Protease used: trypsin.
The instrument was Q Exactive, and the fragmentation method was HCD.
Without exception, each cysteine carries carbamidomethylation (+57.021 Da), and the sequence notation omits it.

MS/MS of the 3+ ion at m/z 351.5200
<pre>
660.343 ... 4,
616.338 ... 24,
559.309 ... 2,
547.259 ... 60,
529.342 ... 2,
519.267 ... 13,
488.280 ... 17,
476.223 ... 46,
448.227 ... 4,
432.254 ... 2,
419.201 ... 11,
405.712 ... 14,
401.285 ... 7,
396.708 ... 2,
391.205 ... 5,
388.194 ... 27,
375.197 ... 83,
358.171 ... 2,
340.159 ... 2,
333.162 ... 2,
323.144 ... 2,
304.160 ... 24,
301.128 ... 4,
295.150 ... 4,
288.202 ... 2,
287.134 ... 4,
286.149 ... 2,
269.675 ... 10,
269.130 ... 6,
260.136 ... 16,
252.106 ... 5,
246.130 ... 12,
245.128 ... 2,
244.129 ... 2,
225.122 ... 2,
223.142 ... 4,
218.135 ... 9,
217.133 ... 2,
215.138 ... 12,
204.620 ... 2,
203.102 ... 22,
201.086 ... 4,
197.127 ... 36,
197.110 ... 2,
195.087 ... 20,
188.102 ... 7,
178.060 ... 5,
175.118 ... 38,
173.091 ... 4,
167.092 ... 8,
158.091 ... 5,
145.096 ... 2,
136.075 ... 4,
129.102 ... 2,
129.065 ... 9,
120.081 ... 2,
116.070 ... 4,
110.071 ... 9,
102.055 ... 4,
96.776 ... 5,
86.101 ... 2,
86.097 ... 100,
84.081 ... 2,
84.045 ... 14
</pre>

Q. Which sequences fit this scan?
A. EIGHGALAER - confident

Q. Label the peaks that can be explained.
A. Imm-E-H2O at 84.045 | Imm-L/I at 86.097 | a1 at 102.055 | Imm-H at 110.071 | internal-GA at 129.065 | y1-NH3 at 158.091 | internal-GH-CO at 167.092 | internal-AE-CO at 173.091 | y1 at 175.118 | y3^2+ at 188.102 | internal-GH at 195.087 | internal-AE at 201.086 | a2 at 215.138 | b2-H2O at 225.122 | internal-GHG at 252.106 | y2-H2O at 286.149 | y2-NH3 at 287.134 | y2 at 304.160 | internal-GHGA at 323.144 | y3-NH3 at 358.171 | y3 at 375.197 | y8-H2O^2+ at 396.708 | y8^2+ at 405.712 | b4-H2O at 419.201 | b5-H2O at 476.223 | y4 at 488.280 | b6-H2O at 547.259 | y6 at 616.338 | b7-H2O at 660.343

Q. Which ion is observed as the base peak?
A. m/z 86.097 is due to Imm-L/I, that is, the immonium ion of leucine or isoleucine.

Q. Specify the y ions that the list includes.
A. y1, y2, y3, y4, y6 and y8.

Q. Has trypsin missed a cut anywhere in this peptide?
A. No site was missed.

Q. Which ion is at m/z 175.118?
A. The annotation at m/z 175.118 is y1, which stands for the last residue (R), charge 1+.